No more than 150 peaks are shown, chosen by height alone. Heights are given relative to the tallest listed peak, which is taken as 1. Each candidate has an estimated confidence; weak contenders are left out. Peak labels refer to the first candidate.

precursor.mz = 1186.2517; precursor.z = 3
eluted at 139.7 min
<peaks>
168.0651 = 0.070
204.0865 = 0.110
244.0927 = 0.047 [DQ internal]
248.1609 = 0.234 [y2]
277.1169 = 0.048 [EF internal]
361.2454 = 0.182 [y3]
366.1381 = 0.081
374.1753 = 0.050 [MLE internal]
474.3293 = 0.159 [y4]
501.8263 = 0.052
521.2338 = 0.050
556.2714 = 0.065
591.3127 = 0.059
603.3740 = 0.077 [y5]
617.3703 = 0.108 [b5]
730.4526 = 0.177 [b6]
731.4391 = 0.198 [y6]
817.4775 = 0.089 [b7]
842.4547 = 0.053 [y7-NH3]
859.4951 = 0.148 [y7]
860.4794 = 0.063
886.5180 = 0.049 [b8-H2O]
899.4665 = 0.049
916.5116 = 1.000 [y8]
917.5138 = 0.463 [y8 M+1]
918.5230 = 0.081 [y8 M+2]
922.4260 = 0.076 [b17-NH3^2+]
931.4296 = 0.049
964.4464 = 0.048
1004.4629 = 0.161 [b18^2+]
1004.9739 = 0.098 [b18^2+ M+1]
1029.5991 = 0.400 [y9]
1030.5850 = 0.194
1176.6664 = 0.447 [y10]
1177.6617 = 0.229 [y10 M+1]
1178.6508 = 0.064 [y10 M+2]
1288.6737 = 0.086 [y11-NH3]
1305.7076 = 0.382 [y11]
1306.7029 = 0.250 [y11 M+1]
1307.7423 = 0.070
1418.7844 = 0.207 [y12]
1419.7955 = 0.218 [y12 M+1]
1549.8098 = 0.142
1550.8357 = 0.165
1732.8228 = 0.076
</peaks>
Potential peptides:
  LIDKFLSSSSSSDSYDQFMLEFLGQQELLTK: firm, 99%
Modifications: none
Molecular formula: C159H246N36O54S
Calculated monoisotopic mass: 3555.7331 Da
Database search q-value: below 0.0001
Species: Mus musculus
Observed mass: 3555.733 Da
Order not shown by the fragments: L1-F5, S8-F18, T30-K31

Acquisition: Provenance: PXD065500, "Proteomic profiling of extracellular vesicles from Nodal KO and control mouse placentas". The analysed material came from Mus musculus. Recorded for this sample: material: placental extracellular vesicles; time: embryonic day 10.5; extract: size exclusion chromatography EVs, gel band. Digestion enzyme: trypsin. Note that the instrument was Orbitrap Fusion.